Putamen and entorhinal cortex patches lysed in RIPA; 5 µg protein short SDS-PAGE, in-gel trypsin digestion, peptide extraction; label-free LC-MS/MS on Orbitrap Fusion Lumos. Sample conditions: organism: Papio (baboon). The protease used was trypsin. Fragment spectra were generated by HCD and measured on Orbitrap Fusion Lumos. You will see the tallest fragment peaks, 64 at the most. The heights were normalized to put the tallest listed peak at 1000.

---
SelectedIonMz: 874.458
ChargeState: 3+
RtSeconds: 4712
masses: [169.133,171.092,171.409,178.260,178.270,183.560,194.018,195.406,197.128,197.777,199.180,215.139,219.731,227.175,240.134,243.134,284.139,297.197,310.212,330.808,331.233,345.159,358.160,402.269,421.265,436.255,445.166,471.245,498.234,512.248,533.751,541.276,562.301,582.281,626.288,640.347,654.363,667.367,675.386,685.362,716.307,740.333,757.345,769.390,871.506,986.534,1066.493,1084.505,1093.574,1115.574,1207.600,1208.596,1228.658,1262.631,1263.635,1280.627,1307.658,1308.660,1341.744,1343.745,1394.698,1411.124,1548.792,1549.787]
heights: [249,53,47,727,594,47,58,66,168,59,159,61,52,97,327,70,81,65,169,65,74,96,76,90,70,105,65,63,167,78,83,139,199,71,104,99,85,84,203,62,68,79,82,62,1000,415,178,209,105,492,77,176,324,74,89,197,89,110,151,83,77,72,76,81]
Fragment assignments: 169.133: PV-28 internal | 197.128: PV internal | 199.180: LL-28 internal | 215.139: LE-28 internal | 227.175: LL internal | 240.134: b2-18 | 243.134: LE internal | 284.139: PW internal | 310.212: PVL internal | 331.233: y3 | 345.159: LC[+57.0215]A internal | 358.160: LED internal | 402.269: y4 | 436.255: y8^2+ | 445.166: DQNS internal | 471.245: LLED internal | 498.234: PWVD internal | 533.751: b9-18^2+ | 541.276: b4 | 562.301: y5 | 582.281: b10-18^2+ | 626.288: PWVDQ internal | 640.347: b5 | 654.363: PVLC[+57.0215]AL internal | 667.367: PVLLED internal | 675.386: y6 | 740.333: PWVDQN internal | 871.506: y8 | 986.534: y9 | 1066.493: b9-18 | 1084.505: b9 | 1115.574: y10 | 1228.658: y11 | 1280.627: b11 | 1341.744: y12
Proposed sequence: EKPWVDQNSPVLLEDPVLC[+57.0215]ALAK [99%]
Elemental formula: C118H189N29O36S
Explained intensity: 65%
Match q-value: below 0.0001
Order not fixed by the main ion series: E1-W4, D6-S9, P10-V11, P16-V17, L21-K23